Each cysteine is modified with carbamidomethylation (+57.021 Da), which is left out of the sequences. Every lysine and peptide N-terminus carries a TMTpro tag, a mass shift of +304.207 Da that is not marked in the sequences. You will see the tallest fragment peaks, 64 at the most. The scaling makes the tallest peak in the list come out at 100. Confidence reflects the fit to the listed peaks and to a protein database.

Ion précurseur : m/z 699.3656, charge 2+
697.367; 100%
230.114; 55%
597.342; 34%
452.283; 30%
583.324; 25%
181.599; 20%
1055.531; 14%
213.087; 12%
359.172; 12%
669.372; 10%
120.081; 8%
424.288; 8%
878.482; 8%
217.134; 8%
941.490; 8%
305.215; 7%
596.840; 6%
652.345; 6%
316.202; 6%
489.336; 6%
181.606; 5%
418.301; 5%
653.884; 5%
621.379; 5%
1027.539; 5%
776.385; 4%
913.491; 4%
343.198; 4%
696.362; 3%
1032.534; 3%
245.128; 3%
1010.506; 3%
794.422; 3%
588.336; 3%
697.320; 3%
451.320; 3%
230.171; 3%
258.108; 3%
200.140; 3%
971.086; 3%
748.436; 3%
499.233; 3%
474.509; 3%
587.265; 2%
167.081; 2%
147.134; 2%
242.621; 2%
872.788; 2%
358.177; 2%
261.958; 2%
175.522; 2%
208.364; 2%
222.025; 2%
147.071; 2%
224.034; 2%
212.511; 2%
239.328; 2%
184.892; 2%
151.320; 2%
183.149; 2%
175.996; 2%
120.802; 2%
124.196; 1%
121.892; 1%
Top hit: FMNPFNLPN (0.99)
Organism: Mus musculus; Observed mass: 1396.717 Da; Specificity: one end was not made by the enzyme; Residues the ladder does not order: P8-N9
Matched peaks: 120.081 is immonium F | 213.087 is y2-NH3 | 217.134 is int(PF-CO) | 230.114 is y2 | 245.128 is int(PF) | 305.215 is cleaved tag | 343.198 is y3 | 359.172 is int(NPF) | 424.288 is a1 | 452.283 is b1 | 583.324 is b2 | 669.372 is a3 | 697.367 is b3 | 794.422 is b4 | 913.491 is a5 | 941.490 is b5 | 1027.539 is a6 | 1055.531 is b6

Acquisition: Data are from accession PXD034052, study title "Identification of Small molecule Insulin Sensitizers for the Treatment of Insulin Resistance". Organism(s): Mus musculus. Sample conditions: multiplex: pooled TMTpro-16plex channels of mixed experimental conditions. The protein sample was treated with trypsin for digestion. Peptides were fragmented with HCD and the spectra were recorded on Orbitrap Eclipse.